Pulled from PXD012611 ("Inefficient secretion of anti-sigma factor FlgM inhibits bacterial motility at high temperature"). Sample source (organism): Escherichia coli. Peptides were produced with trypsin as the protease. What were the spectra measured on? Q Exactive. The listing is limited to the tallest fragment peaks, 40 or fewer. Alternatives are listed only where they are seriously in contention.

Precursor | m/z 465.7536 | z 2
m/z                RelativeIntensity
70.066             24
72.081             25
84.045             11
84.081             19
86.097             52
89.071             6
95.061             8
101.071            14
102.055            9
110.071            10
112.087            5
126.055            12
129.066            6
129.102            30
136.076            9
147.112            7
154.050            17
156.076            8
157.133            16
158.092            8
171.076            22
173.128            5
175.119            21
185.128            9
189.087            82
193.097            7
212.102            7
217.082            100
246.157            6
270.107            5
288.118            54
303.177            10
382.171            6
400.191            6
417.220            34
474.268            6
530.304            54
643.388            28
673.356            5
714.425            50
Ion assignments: 175.119 [y1 +R]; 303.177 [y3 +AG]; 417.220 [y4 +N]; 530.304 [y5 +L]; 643.388 [y6 +L]; 714.425 [y7 +A]; 217.082 [b2 +SE]; 288.118 [b3 +A]; 158.092 [y1-NH3]; 400.191 [y4-NH3]; 270.107 [b3-H2O]; 189.087 [a2]; 101.071 [int(AG-CO)]; 129.066 [int(AG)]; 157.133 [int(AL-CO)]; 185.128 [int(AL)]; 84.045 [imm. E-H2O]; 86.097 [imm. L/I]; 102.055 [imm. E]; 112.087 [imm. R-NH3]
Ranking: {"SEALLNAGR": "high, 99%"}
Mods: none
Molecular formula: C38H67N13O14
Share of listed intensity explained: 71%
Backbone bonds with an ion: 6 of 8
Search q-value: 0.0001
Protein match: Arabinose 5-phosphate isomerase GutQ (gutQ, Q8X4S5)
Protein positions: 2-10
Species: Escherichia coli
Order taken from the database: S1-E2, A7-G8